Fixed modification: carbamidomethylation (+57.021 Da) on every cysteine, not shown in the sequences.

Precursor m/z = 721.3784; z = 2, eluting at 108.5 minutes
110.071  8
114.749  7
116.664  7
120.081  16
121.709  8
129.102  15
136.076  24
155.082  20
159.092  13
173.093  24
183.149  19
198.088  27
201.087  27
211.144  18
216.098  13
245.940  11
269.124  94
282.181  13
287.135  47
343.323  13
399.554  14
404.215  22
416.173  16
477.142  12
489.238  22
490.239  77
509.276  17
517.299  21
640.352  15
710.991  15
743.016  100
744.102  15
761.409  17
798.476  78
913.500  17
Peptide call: [+43.0058]-ATAEIDPALLAEGK
Chance of being right: 0.85
Modified residues: carbamylation on the N-terminus; Molecular formula: C62H104N16O23; Monoisotopic mass: 1440.7460 Da; Share of listed intensity explained: 39%; Backbone bonds with an ion: 6 of 13; Observed mass: 1440.742 Da; Residues whose order the peaks leave open: A1-T2, E4-I5, P7-L9, A11-K14
Identified fragments: 269.124 is b3-H2O; 798.476 is y8; 287.135 is b3; 198.088 is b2-H2O; 404.215 is y4; 517.299 is y5; 913.500 is y9; 129.102 is y1-H2O; 216.098 is b2; 282.181 is int. PAL

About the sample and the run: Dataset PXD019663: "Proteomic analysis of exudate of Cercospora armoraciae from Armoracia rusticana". The sample was obtained from Cercospora armoraciae. Conditions of this sample: material: hyphal exudate droplets; medium: potato dextrose agar; time: 20 days growth. The enzyme used for digestion was trypsin. What were the spectra measured on? Orbitrap Fusion Lumos.